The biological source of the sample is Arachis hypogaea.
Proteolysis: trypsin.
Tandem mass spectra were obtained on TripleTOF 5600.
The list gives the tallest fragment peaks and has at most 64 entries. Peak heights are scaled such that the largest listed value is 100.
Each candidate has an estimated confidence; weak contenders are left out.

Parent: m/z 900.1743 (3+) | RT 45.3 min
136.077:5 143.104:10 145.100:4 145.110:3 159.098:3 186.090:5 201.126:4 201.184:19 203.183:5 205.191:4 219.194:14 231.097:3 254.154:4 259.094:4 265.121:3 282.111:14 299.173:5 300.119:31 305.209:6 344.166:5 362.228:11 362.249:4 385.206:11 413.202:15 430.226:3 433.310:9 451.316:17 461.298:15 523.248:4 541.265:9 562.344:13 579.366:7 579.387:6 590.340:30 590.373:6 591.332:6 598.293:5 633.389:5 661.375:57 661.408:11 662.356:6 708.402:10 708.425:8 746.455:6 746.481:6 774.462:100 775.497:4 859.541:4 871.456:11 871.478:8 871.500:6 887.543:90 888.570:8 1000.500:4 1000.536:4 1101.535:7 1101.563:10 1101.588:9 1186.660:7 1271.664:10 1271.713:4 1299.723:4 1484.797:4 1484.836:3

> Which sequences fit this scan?
[iTRAQ8plex]-GVEALIPSDLQGLTEYEQK[iTRAQ8plex] (near certain, 99%)

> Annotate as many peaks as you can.
y1 = 451.316; y2 = 579.366; y3 = 708.425; y4 = 871.478; y5 = 1000.536; y6 = 1101.563; y8 = 1271.664; b1 = 362.228; b2 = 461.298; b3 = 590.340; b4 = 661.375; b5 = 774.462; b6 = 887.543; b9 = 1186.660; b10 = 1299.723; b12 = 1484.836; a2 = 433.310; a3 = 562.344; int. TE = 231.097; int. PSD = 300.119; int. IPSD = 413.202; Imm-Y = 136.077; tag ion = 305.209